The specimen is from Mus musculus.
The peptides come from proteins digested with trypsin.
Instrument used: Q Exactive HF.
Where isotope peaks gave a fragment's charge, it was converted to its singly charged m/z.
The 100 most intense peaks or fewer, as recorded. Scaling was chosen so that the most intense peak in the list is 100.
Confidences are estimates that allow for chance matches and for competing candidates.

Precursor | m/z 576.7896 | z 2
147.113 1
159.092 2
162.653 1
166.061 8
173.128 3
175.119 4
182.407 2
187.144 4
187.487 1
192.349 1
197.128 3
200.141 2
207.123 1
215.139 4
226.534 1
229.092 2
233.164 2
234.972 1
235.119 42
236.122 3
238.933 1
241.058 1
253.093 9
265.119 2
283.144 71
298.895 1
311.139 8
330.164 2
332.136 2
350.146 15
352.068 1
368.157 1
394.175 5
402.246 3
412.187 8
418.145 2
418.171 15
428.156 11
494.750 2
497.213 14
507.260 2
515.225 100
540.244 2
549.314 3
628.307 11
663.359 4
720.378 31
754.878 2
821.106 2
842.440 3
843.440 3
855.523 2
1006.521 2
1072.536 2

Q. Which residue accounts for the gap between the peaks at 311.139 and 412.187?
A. A difference of 101.048 is observed; it matches threonine (T), residue mass 101.048.

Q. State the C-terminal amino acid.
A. Phenylalanine [F].

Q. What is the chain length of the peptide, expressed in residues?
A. 9 residues in total.

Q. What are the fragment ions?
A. 418.171 y3, 515.225 y4, 628.307 y5, 842.440 y7, 311.139 b2, 412.187 b3, 497.213 y4-H2O, 394.175 b3-H2O, 507.260 b4-H2O, 283.144 a2, 187.144 internal TL-CO, 197.128 internal TL-H2O, 207.123 internal PH-CO, 215.139 internal TL, 235.119 internal PH, 253.093 internal HD, 265.119 internal YT, 350.146 internal PHD, 236.122 internal PH M+1

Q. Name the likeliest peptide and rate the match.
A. FYTLIPHDF, probability 99%